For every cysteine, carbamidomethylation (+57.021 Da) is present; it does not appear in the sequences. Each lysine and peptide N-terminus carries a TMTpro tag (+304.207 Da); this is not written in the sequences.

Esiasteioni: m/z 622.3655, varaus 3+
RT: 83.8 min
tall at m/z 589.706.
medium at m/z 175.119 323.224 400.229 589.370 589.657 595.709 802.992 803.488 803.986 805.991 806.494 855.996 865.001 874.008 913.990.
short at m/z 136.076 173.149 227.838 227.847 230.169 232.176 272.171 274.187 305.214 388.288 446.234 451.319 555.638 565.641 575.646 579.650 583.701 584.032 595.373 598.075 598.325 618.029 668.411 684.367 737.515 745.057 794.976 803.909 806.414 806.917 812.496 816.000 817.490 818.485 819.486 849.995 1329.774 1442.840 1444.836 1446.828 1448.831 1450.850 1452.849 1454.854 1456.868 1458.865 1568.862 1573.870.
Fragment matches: 175.119 is y1 +R; 272.171 is y2 +P; 737.515 is b1 +K; 589.706 is prec-98^3+; 305.214 is cleaved tag
Peptide: KS[Phospho]QEKPR
Reliability: fairly confident, 95%
Matched intensity: 26%
Bond coverage: 3 of 6
Organism: Homo sapiens
Order taken from the database: S2-K5

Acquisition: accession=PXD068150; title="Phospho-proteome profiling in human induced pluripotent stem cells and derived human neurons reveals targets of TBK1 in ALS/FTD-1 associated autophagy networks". The analysed material came from Homo sapiens. The sample: method: TMTpro 18-plex, Orbitrap HCD MS2. Proteolytic enzyme: trypsin. Fragmented by HCD.